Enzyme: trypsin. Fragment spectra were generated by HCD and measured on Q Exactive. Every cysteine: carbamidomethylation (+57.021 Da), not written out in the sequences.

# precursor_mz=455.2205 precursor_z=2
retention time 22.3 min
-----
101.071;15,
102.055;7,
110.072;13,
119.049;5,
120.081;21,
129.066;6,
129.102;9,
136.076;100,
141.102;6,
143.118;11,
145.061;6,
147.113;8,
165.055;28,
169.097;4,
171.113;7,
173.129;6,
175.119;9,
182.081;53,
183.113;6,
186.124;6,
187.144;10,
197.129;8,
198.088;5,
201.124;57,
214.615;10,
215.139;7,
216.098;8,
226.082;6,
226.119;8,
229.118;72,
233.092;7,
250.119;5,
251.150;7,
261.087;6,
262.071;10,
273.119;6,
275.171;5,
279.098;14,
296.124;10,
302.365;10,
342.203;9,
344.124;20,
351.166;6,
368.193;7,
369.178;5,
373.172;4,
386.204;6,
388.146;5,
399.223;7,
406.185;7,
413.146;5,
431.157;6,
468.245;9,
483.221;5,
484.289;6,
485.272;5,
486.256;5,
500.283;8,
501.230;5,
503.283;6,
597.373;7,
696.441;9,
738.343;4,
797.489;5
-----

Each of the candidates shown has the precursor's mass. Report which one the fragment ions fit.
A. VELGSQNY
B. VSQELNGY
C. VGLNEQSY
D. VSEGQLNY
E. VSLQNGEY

Candidate A. How many b and y ions match? 6 for A, 1 for B, 1 for C, 4 for D and 1 for E.

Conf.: 0.99
Peaks accounted for: [(101.071, "imm. Q"), (102.055, "imm. E"), (136.076, "imm. Y"), (143.118, "internal LG-CO"), (145.061, "internal GS"), (171.113, "internal LG"), (182.081, "y1"), (198.088, "internal SQ-H2O"), (201.124, "a2"), (216.098, "internal SQ"), (229.118, "b2"), (273.119, "internal GSQ"), (279.098, "y2-NH3"), (296.124, "y2"), (342.203, "b3"), (386.204, "internal LGSQ"), (399.223, "b4"), (468.245, "b5-H2O"), (486.256, "b5")]